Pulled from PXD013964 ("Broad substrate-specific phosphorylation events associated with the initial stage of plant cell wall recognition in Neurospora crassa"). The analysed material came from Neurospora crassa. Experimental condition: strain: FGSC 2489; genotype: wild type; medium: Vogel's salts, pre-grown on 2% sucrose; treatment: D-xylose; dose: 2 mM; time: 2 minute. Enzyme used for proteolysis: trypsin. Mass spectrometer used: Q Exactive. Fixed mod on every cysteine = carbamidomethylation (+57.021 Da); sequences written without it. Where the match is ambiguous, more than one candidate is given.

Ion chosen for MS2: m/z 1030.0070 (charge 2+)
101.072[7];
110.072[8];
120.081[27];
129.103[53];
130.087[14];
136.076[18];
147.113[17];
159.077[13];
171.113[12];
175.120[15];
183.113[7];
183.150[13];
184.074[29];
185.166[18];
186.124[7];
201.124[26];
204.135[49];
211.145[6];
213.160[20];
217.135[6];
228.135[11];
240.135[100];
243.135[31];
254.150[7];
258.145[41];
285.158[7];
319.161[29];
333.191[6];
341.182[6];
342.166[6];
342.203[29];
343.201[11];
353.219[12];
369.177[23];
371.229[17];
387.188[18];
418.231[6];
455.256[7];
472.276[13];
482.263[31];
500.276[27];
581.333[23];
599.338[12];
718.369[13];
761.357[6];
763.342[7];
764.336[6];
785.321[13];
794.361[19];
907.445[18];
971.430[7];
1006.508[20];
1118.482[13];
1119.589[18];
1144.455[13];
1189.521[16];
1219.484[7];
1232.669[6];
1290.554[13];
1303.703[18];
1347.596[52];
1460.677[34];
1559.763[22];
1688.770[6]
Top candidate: no confident match